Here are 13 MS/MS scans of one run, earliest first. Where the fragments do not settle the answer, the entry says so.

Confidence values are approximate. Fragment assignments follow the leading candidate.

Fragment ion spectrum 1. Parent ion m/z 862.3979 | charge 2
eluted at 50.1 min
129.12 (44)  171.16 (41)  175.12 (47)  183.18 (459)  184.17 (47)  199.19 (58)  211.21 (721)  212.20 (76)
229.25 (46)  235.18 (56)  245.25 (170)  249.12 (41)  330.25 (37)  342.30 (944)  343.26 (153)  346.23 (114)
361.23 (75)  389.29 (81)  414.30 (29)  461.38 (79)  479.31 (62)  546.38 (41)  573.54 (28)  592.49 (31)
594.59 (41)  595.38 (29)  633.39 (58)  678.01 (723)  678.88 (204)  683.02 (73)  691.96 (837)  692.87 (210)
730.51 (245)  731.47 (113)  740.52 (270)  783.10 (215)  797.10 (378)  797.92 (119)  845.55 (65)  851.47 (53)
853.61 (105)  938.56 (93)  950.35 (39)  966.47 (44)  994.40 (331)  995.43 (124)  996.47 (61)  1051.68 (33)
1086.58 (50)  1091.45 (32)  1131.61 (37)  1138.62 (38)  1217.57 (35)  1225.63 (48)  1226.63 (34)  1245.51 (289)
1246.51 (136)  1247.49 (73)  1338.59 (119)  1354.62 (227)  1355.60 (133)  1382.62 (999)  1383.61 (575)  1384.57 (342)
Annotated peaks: 245.25 -> y2 +LL | 342.30 -> y3 +P | 479.31 -> y4 +H | 633.39 -> y6 +PG | 730.51 -> y7 +P | 994.40 -> b10 | 1091.45 -> b11 +P | 1245.51 -> b13 +PG | 1382.62 -> b14 +H | 691.96 -> b14^2 | 740.52 -> b15^2 +P | 797.10 -> b16^2 +L | 461.38 -> y4-H2O | 199.19 -> b2-H2O | 966.47 -> a10 | 1217.57 -> a13 | 1354.62 -> a14 | 853.61 -> precursor-H2O^2 | 731.47 -> y7+i | 995.43 -> b10+i | 1246.51 -> b13+i | 1383.61 -> b14+i
Possible identities: {"M[+15.9949]S[-18.0106]CGGGRPFCPPGHPLL": "less likely, 25%"}
Neutral mass: 1722.781 Da

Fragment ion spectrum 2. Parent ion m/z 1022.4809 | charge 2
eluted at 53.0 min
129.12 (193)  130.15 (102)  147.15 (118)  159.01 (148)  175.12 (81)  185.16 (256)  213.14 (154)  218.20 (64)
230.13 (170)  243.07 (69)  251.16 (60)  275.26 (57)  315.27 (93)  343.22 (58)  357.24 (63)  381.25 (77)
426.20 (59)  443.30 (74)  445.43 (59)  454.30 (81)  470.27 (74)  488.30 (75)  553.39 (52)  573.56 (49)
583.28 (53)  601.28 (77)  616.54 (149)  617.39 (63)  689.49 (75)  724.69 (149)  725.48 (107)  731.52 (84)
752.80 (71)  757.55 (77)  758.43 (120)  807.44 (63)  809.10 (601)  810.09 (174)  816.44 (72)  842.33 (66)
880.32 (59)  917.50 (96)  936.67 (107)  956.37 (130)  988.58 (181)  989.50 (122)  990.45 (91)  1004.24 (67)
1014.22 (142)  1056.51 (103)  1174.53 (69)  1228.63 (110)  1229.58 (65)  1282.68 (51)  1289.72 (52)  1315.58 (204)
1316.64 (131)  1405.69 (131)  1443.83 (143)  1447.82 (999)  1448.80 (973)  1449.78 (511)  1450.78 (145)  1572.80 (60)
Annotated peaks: no ion series assigned
Possible identities: unidentified
Neutral mass: 2042.947 Da

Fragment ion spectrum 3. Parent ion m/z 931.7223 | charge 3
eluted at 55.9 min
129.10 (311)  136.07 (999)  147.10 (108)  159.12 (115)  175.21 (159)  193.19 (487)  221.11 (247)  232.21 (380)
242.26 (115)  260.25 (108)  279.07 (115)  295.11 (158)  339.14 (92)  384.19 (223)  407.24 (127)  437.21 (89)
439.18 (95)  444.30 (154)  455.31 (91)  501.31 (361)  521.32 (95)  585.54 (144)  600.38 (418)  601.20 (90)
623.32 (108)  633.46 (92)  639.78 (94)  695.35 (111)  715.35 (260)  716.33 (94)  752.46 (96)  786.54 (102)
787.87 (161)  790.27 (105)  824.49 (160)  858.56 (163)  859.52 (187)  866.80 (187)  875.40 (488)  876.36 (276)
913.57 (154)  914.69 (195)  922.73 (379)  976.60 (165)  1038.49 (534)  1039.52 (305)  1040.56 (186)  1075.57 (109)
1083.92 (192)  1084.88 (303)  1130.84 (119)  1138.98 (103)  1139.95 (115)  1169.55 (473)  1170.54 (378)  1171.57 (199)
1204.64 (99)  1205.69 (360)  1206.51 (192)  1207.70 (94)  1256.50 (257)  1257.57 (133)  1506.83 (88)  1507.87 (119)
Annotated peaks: 175.21 -> y1 +R | 232.21 -> y2 +G | 444.30 -> y4 +PD | 501.31 -> y5 +G | 600.38 -> y6 +V | 715.35 -> y7 +D | 875.40 -> y9 +GC | 1038.49 -> y10 +Y | 1169.55 -> y11 +M | 585.54 -> y11^2 | 1256.50 -> y12 +S | 976.60 -> y19^2 | 1084.88 -> y21^2 +SE | 1205.69 -> y23^2 +NQ | 221.11 -> b2 +GY | 384.19 -> b3 +Y | 1075.57 -> y21-H2O^2 | 695.35 -> b6-H2O | 193.19 -> a2 | 136.07 -> imm(Y) | 601.20 -> y6+i | 716.33 -> y7+i | 876.36 -> y9+i | 1039.52 -> y10+i | 1170.54 -> y11+i | 1257.57 -> y12+i
Possible identities: {"GYYNQSEAGSHTLQ[+0.9840]SMYGCDVGPDGR": "about even, 50%", "GYYN[+0.9840]QSEAGSHTLQSMYGCDVGPDGR": "less likely, 15%", "GYYNQ[+0.9840]SEAGSHTLQSMYGCDVGPDGR": "less likely, 10%"}
Localization is not certain.
Neutral mass: 2792.145 Da

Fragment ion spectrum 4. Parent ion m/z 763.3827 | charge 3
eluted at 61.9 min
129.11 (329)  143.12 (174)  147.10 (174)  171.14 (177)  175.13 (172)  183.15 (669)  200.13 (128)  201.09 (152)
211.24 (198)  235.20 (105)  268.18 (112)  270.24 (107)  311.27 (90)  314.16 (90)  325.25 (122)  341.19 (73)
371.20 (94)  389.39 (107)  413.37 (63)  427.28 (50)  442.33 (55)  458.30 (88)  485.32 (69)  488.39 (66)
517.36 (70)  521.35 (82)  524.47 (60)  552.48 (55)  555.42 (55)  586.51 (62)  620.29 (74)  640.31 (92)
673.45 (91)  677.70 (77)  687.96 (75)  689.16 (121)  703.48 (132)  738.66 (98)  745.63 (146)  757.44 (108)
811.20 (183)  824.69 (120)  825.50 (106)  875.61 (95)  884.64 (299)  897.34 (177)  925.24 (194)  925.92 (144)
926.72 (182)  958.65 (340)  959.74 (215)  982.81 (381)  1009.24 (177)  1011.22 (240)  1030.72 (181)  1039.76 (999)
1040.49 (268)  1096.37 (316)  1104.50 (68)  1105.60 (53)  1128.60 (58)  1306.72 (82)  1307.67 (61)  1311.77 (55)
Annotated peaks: 147.10 -> y1 +K | 488.39 -> y4 +QNV | 1104.50 -> y9 | 1306.72 -> y11 +SD | 703.48 -> y12^2 +V | 811.20 -> y14^2 +SQ | 884.64 -> y15^2 +F | 982.81 -> y17^2 +PV | 1011.22 -> y18^2 +G | 1039.76 -> y19^2 +G | 1096.37 -> y20^2 +L | 211.24 -> b2 +PL | 268.18 -> b3 +G | 325.25 -> b4 +G | 521.35 -> b6 +PV | 442.33 -> b9^2 +FSQ | 129.11 -> y1-H2O | 875.61 -> y15-H2O^2 | 925.24 -> y16-H2O^2 | 1030.72 -> y19-H2O^2 | 183.15 -> a2 | 757.44 -> precursor-H2O^3 | 1105.60 -> y9+i | 1307.67 -> y11+i
Possible identities: {"PLGGPVFSQVSDCDRLEQNVK": "highly likely, 90%"}
Source protein: FAST kinase domain-containing protein 3, mitochondrial (FASTKD3, Q14CZ7); Species: Homo sapiens; Neutral mass: 2287.126 Da

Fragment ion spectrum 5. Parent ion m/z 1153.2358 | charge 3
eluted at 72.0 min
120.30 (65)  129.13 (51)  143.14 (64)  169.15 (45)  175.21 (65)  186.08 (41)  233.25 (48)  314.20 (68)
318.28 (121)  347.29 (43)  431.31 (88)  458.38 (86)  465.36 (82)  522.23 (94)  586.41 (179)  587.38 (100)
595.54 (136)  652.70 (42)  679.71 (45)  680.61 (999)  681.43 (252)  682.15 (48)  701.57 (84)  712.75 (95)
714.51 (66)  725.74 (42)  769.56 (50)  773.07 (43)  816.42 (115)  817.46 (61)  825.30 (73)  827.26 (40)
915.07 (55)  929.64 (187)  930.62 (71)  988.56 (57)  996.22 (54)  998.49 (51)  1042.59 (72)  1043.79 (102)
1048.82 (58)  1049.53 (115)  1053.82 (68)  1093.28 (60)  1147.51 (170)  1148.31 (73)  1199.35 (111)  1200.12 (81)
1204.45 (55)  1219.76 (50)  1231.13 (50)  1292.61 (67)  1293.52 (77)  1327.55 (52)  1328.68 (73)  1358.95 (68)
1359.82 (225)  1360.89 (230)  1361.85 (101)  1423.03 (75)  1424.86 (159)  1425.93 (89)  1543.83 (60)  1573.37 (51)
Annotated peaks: 175.21 -> y1 +R | 988.56 -> y9 | 1327.55 -> y12 +IIL | 1424.86 -> y13 +P | 996.22 -> y19^2 | 1053.82 -> y20^2 +D | 1199.35 -> y22^2 +YE | 1292.61 -> y23^2 +W | 186.08 -> b2 +NA | 314.20 -> b3 +Q | 769.56 -> b13^2 | 169.15 -> b2-NH3 | 1204.45 -> b10-H2O | 586.41 -> a6 | 816.42 -> y15-NH3^2 or y15-H2O^2 | 1425.93 -> y13+i
Possible identities: {"NAQGKDQMWYEDALASSHPIILYLHGNAGTR picked at isotope +1": "highly likely, 90%"}
Source protein: Lysophosphatidylserine lipase ABHD12 (ABHD12, Q8N2K0); Species: Homo sapiens; Neutral mass: 3456.686 Da (M+1 peak); Residues the ladder does not order: N1-A2, G4-M8, Y10-E11, L14-H18, Y23-T30

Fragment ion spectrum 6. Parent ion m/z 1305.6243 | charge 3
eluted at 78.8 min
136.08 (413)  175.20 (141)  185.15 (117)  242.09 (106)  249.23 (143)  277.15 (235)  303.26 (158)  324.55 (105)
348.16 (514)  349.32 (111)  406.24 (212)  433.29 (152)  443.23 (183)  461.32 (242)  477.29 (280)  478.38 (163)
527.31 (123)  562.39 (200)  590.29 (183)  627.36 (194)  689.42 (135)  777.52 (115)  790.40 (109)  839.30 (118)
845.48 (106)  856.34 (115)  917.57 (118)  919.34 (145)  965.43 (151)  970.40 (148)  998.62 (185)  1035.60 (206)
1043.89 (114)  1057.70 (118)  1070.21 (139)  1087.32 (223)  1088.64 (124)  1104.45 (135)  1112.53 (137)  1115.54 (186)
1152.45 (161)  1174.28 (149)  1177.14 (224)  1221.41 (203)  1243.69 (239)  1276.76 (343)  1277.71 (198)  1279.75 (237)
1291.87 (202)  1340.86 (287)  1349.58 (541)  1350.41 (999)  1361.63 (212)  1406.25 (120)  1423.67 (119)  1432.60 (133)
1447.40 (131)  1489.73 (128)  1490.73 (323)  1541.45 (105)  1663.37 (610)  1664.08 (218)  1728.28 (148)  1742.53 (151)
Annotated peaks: 175.20 -> y1 +R | 303.26 -> y2 +Q | 689.42 -> y6 | 1087.32 -> y20^2 | 1349.58 -> y25^2 | 185.15 -> b2 +AL | 348.16 -> b3 +Y | 461.32 -> b4 +L | 970.40 -> y9-H2O | 1340.86 -> y25-H2O^2 | 443.23 -> b4-H2O | 433.29 -> a4 | 562.39 -> a5 | 590.29 -> y5 or b5 | 917.57 -> y8 or b8 | 136.08 -> imm(Y)
Possible identities: {"ALYLEPTEDLAPAQEVGEAPSQEDERSALDVASEQR picked at isotope +1": "less likely, 30%", "ALYLEPTEDLAPAQ[Deamidated]EVGEAPSQEDERSALDVASEQR": "less likely, 5%"}
Neutral mass: 3913.851 Da (M+1 peak)

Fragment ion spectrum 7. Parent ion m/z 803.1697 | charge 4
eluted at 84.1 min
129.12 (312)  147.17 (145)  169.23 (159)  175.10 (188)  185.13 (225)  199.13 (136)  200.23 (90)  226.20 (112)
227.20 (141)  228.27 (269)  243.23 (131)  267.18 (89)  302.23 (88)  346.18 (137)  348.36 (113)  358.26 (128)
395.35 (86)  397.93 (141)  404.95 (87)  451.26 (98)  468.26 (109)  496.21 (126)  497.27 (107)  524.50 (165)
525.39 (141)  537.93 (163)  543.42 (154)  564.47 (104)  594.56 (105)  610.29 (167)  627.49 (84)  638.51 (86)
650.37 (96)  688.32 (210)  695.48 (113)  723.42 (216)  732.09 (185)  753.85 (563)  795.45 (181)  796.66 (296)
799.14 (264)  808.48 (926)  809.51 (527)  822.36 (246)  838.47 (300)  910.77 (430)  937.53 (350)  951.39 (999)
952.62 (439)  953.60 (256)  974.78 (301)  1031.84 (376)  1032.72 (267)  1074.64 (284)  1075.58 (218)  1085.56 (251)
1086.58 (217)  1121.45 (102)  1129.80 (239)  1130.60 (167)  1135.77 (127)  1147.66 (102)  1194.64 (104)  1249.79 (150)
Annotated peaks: 175.10 -> y1 +R | 451.26 -> y3 +LY | 226.20 -> y3^2 | 564.47 -> y4 +L | 808.48 -> y6 +PF | 404.95 -> y6^2 | 937.53 -> y7 +E | 1074.64 -> y8 +H | 537.93 -> y8^2 | 594.56 -> y9^2 +L | 732.09 -> y11^2 +FQ | 910.77 -> y14^2 +DLE | 974.78 -> y15^2 +K | 650.37 -> y15^3 | 1031.84 -> y16^2 +N | 688.32 -> y16^3 | 1129.80 -> y18^2 +PV | 753.85 -> y18^3 | 228.27 -> b2 +LN | 496.21 -> b4 +MH | 610.29 -> b5 +N | 723.42 -> b6 +L | 822.36 -> b7 +V | 951.39 -> b8 +E | 1147.66 -> b10 +PV | 1249.79 -> b21^2 | 468.26 -> a4 | 695.48 -> b12^2 or a6 | 796.66 -> y12^2 or y19^3 | 1075.58 -> y8+i
Possible identities: {"LNMHNLVEPVNKDLEFQLHEPFLLYR picked at isotope +1": "about even, 40%", "LNMHNLVEPVNKDLEFQ[Deamidated]LHEPFLLYR": "less likely, 30%", "LNMHNLVEPVN[Deamidated]KDLEFQLHEPFLLYR": "less likely, 15%"}
Source protein: mRNA-decapping enzyme 1A (DCP1A, Q9NPI6); Species: Homo sapiens; Neutral mass: 3208.650 Da (M+1 peak)

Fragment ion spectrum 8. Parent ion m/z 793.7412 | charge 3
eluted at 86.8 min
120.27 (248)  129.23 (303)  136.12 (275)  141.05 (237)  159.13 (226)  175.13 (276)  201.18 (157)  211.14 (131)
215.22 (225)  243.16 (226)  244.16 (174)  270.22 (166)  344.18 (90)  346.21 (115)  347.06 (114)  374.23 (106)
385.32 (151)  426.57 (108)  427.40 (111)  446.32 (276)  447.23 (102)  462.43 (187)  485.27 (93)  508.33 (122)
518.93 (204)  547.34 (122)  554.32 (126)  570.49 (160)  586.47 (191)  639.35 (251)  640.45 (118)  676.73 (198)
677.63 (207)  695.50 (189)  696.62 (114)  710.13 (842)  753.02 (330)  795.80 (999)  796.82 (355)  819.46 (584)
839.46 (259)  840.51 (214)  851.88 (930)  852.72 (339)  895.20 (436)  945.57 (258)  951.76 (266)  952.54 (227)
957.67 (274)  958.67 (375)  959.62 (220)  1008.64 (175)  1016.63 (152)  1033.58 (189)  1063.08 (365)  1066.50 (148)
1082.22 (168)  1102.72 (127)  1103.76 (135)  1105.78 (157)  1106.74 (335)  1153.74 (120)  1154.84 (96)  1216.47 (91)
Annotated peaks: 175.13 -> y1 +R | 446.32 -> y4 +PSS | 547.34 -> y5 +T | 839.46 -> y7 +EY | 952.54 -> y8 +L | 270.22 -> b5^2 | 462.43 -> b9^2 | 518.93 -> b10^2 +L | 570.49 -> b11^2 +C | 1102.72 -> b21^2 | 1008.64 -> a10 or y19-H2O^2 | 136.12 -> imm(Y) | 447.23 -> y4+i
Possible identities: {"SRTPPEAIALCSSLLEYTPSSR picked at isotope +1": "highly likely, 90%"}
Source protein: Glycogen synthase kinase-3 alpha (GSK3A, P49840); Species: Homo sapiens; Neutral mass: 2378.202 Da (M+1 peak)

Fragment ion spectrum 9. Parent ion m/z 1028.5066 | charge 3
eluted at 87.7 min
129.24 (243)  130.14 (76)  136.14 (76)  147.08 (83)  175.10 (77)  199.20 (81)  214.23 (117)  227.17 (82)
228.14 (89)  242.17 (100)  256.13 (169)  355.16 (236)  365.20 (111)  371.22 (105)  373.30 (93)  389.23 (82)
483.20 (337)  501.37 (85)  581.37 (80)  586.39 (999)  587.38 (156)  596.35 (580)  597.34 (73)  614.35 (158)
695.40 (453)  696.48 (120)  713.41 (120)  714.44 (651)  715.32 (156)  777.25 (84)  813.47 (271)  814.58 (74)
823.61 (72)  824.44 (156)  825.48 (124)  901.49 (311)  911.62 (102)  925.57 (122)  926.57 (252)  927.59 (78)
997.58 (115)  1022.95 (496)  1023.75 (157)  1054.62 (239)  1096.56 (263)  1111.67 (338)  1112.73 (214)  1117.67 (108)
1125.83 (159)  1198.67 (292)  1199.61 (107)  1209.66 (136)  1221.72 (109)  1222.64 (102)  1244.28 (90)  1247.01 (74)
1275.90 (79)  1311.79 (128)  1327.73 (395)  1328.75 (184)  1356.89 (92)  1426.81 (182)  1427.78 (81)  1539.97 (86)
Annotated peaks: no ion series assigned
Possible identities: unassigned
Neutral mass: 3082.498 Da

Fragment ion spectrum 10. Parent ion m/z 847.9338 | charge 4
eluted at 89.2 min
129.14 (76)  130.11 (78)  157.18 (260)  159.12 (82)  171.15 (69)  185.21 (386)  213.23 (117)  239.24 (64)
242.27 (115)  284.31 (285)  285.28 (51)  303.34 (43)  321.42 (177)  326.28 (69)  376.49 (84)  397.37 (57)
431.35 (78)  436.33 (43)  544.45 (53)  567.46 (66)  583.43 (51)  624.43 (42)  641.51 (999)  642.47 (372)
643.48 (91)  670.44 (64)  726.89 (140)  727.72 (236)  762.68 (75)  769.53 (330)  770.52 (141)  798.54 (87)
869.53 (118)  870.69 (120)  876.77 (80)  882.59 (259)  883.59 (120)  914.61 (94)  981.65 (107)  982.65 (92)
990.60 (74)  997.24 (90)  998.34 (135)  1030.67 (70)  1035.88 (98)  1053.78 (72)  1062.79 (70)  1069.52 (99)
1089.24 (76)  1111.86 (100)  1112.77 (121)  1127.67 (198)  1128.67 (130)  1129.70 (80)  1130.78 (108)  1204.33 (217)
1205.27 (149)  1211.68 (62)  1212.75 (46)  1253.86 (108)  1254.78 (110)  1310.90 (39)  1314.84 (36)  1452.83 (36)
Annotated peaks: 303.34 -> y2 +QR | 431.35 -> y3 +Q | 544.45 -> y4 +L | 641.51 -> y5 +P | 321.42 -> y5^2 | 769.53 -> y6 +Q | 882.59 -> y7 +L | 981.65 -> y8 +V | 1211.68 -> y10 +TE | 1035.88 -> y26^3 | 185.21 -> b2 +AL | 284.31 -> b3 +V | 397.37 -> b4 +L | 1112.77 -> b11 | 914.61 -> b17^2 | 1089.24 -> b19^2 +YW | 1204.33 -> b21^2 +TE | 1253.86 -> b22^2 +V | 624.43 -> y5-NH3 | 436.33 -> b5-H2O | 1130.78 -> b20-H2O^2 | 1314.84 -> a13 | 157.18 -> a2 or y1-H2O | 159.12 -> imm(W) | 642.47 -> y5+i | 770.52 -> y6+i | 883.59 -> y7+i | 1212.75 -> y10+i
Possible identities: {"ALVLGGFAHMDTETKQQYWTEVLQPLQQR picked at isotope +1": "more likely than not, 80%"}
Neutral mass: 3387.706 Da (M+1 peak)

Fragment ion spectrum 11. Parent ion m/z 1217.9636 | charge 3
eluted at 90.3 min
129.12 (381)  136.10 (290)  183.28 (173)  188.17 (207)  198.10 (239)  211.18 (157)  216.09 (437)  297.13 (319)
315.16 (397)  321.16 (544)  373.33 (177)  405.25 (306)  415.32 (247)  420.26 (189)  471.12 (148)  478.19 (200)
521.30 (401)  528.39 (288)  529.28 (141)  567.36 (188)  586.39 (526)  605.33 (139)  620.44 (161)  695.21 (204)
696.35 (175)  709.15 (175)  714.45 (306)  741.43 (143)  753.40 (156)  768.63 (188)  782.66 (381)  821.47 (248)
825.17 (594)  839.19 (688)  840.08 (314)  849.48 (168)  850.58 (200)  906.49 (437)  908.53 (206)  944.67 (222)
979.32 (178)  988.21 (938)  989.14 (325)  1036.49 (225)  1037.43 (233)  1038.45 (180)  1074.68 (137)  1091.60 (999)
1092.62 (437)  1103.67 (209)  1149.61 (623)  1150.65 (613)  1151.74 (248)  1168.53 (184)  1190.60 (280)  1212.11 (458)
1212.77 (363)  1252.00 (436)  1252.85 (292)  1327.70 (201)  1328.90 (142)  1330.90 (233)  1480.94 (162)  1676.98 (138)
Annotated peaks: 405.25 -> y4 | 605.33 -> y6 +AE | 1103.67 -> y10 | 1190.60 -> y11 +S | 988.21 -> y19^2 | 1252.00 -> y24^2 | 373.33 -> b3 +RTD | 821.47 -> b7 | 908.53 -> b8 +S | 1036.49 -> b9 +K | 1149.61 -> b10 +I | 709.15 -> b13^2 +PIG | 782.66 -> b14^2 +F | 1676.98 -> b15 +I | 839.19 -> b15^2 | 1037.43 -> b19^2 | 129.12 -> a1 or y1-H2O
Possible identities: {"RTDEATFSKIPIGFIPLGETSSLSHTLFAESGNK picked at isotope +1": "highly likely, 90%"}
Source protein: Acylglycerol kinase, mitochondrial (AGK, Q53H12); Species: Homo sapiens; Neutral mass: 3650.869 Da (M+1 peak); Residues the ladder does not order: R1-D3, E4-F7, P11-G13, P16-E19, T20-L23, H25-F28, A29-E30, S31-K34

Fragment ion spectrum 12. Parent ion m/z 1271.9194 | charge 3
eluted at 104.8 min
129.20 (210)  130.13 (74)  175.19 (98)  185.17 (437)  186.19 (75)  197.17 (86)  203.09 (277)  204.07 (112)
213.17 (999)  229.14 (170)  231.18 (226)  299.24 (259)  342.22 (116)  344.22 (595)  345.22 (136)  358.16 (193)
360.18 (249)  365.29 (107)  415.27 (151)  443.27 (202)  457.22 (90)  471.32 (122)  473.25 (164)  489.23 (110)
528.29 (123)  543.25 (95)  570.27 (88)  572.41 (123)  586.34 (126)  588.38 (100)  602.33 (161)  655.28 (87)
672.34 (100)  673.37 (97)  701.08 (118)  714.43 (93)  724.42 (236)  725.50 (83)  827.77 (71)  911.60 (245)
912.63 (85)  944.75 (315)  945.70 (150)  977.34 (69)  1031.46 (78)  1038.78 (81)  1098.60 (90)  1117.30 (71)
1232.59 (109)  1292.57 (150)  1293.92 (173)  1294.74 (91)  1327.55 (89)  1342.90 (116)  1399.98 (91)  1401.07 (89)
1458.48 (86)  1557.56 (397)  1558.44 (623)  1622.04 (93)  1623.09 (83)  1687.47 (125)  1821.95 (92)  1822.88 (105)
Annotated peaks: 365.29 -> y3 +MKS | 528.29 -> y4 +Y | 724.42 -> y6 +PV | 1821.95 -> y15 | 911.60 -> y15^2 | 1557.56 -> y26^2 | 1038.78 -> y26^3 | 1622.04 -> y27^2 +E | 213.17 -> b2 +VL | 344.22 -> b3 +M | 443.27 -> b4 +V | 572.41 -> b5 +E | 1292.57 -> b22^2 | 977.34 -> y24-H2O^3 | 185.17 -> a2 | 415.27 -> a4 | 725.50 -> y6+i | 1822.88 -> y15+i
Possible identities: {"VLMVEEPS[-18.0106]M[+15.9949]NLEWLYGCPPPYHTFEEPVYMKS": "less likely, 15%", "VLMVEEPSM[+15.9949]NLE[-18.0106]WLYGCPPPYHTFEEPVYMKS": "less likely, 15%"}
Localization is not certain.
Neutral mass: 3812.736 Da

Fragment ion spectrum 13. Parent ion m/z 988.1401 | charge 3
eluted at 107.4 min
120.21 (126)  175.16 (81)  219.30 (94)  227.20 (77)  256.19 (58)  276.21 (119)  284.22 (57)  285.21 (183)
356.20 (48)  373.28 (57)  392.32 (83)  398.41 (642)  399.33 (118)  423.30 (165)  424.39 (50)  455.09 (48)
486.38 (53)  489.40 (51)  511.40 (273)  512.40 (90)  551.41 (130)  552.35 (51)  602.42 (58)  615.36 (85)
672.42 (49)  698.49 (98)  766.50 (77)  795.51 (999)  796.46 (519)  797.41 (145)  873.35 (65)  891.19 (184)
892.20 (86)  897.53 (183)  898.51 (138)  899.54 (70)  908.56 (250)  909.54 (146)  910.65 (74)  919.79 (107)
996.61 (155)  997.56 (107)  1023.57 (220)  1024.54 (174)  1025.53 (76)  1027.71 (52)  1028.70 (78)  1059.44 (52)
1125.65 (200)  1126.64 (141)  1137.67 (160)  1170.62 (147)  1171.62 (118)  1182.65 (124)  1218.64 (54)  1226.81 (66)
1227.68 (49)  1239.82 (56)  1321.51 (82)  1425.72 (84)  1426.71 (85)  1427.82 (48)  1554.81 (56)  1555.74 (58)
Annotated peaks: 175.16 -> y1 +R | 276.21 -> y2 +T | 423.30 -> y3 +F | 551.41 -> y4 +Q | 698.49 -> y5 +F | 795.51 -> y6 +P | 908.56 -> y7 +L | 455.09 -> y7^2 | 1023.57 -> y8 +D | 1170.62 -> y9 +F | 1425.72 -> y12 +D[Dehydrated]GT | 1554.81 -> y13 +E | 891.19 -> y15^2 +PE | 919.79 -> y16^2 +G | 1226.81 -> y22^2 | 285.21 -> b2 +FH | 511.40 -> b4 +LL | 256.19 -> b4^2 | 766.50 -> b7 +PGT | 897.53 -> b8 +M | 996.61 -> b9 +V | 1125.65 -> b10 +E | 1182.65 -> b11 +G | 398.41 -> b3 or y6^2 | 120.21 -> imm(F) | 424.39 -> y3+i | 512.40 -> b4+i | 552.35 -> y4+i | 796.46 -> y6+i | 909.54 -> y7+i | 997.56 -> b9+i | 1024.54 -> y8+i | 1126.64 -> b10+i | 1171.62 -> y9+i | 1426.71 -> y12+i | 1555.74 -> y13+i
Possible identities: {"FHLLPGTMVEGPEED[Dehydrated]GTFDLPFQFTR": "about even, 45%", "FHLLPGTMVEGPEEDGT[Dehydrated]FDLPFQFTR": "less likely, 20%", "FHLLPGTMVEGPEE[Dehydrated]DGTFDLPFQFTR": "less likely, 15%", "FHLLPGTMVEGPE[Dehydrated]EDGTFDLPFQFTR": "less likely, 10%"}
Localization is not certain.
Source protein: Cdc42 effector protein 2 (CDC42EP2, O14613); Species: Homo sapiens; Neutral mass: 2961.398 Da

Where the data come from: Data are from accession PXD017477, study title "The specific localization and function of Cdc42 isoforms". Source organism: Homo sapiens. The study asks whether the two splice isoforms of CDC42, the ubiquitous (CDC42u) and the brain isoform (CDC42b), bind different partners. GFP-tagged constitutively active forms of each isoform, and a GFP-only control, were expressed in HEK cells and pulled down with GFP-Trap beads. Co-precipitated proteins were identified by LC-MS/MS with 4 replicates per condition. The digesting enzyme was trypsin. The spectra come from Orbitrap Fusion, and fragmentation was by HCD. Fragment masses are of low resolution, good to about 0.5 m/z.